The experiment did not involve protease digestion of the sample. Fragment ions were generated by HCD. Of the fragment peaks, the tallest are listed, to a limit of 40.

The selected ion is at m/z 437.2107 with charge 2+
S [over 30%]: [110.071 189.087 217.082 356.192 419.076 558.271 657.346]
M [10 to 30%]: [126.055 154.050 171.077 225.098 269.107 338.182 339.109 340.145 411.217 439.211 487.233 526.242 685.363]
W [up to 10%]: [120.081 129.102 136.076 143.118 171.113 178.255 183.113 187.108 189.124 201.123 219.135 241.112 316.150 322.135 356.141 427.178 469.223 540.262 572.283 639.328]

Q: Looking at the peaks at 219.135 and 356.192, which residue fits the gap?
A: A residue mass of 137.059, that of histidine (H), matches the observed gap of 137.057.

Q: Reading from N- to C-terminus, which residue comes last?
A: L/I (leucine or isoleucine).

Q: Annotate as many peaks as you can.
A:
mz,ion
219.135,y2
356.192,y3
487.233,y4
558.271,y5
217.082,b2
316.150,b3
201.123,y2-H2O
338.182,y3-H2O
469.223,y4-H2O
540.262,y5-H2O
639.328,y6-H2O
189.087,a2
143.118,int VA-CO
171.113,int VA
225.098,int HS
241.112,int MH-CO
269.107,int MH
340.145,int AMH
356.141,int MHS
427.178,int AMHS
439.211,int VAMH
110.071,immonium H

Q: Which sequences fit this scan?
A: SEVAMHSL [very strong, 99%]

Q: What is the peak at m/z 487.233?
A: m/z 487.233 = y4; the last 4 residues (MHSL), charge 1+.